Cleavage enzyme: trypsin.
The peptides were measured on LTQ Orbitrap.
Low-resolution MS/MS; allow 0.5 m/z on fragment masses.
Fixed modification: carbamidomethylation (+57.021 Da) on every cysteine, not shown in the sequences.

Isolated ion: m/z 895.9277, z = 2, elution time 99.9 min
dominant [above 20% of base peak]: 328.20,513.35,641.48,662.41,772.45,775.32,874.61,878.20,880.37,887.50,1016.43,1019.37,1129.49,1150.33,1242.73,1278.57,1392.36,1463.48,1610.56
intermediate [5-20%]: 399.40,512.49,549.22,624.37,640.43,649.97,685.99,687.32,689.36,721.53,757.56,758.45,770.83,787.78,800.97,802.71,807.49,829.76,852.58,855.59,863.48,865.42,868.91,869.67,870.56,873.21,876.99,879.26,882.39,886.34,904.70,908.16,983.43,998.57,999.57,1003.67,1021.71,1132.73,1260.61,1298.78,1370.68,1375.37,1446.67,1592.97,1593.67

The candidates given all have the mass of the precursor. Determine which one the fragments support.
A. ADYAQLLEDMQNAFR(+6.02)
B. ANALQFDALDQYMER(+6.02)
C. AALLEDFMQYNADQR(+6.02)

(A)
Match counts for b and y ions: 23 for A, 1 for B and 3 for C.

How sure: 99%
Interpreted peaks: 1016.43 y8; 1129.49 y9; 1463.48 b13; 513.35 y4; 1610.56 b14; 772.45 y6; 775.32 b7; 641.48 y5; 1278.57 b11; 1242.73 y10; 1150.33 b10; 328.20 y2; 1392.36 b12; 662.41 b6; 1019.37 b9; 399.40 y3; 886.34 b8-H2O; 1446.67 b13-NH3; 1370.68 y11; 757.56 b7-H2O; 1593.67 b14-NH3; 549.22 b5; 998.57 y8-H2O; 624.37 y5-NH3; 685.99 y11^2+; 721.53 y12^2+; 1260.61 b11-H2O